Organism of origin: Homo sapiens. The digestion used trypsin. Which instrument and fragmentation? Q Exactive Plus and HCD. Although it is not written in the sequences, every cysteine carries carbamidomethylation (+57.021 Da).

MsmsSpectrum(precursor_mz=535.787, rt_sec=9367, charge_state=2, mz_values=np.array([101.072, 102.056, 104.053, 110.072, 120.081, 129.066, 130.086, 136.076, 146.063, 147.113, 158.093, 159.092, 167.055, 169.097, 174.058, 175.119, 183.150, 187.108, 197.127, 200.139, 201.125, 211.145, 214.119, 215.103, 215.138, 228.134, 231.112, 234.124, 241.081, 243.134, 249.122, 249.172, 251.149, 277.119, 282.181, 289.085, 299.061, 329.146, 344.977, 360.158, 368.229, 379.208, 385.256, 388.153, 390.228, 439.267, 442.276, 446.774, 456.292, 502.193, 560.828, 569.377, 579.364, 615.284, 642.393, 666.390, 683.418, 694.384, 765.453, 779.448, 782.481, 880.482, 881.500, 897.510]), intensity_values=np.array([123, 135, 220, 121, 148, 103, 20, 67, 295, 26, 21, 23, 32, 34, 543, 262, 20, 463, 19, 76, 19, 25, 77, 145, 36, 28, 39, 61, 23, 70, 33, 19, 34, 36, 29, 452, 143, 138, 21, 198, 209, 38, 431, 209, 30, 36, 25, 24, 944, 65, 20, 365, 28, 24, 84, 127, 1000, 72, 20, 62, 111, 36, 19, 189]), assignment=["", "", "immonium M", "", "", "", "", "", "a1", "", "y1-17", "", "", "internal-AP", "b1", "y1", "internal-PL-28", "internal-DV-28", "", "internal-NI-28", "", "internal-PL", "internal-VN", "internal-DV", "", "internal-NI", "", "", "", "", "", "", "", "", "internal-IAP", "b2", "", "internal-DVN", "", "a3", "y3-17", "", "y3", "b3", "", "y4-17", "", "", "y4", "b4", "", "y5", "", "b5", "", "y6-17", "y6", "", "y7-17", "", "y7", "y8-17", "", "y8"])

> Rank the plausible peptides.
[Acetyl]-MDVNIAPLR (very strong, 99%)

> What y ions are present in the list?
y1, y3, y4, y5, y6, y7 and y8.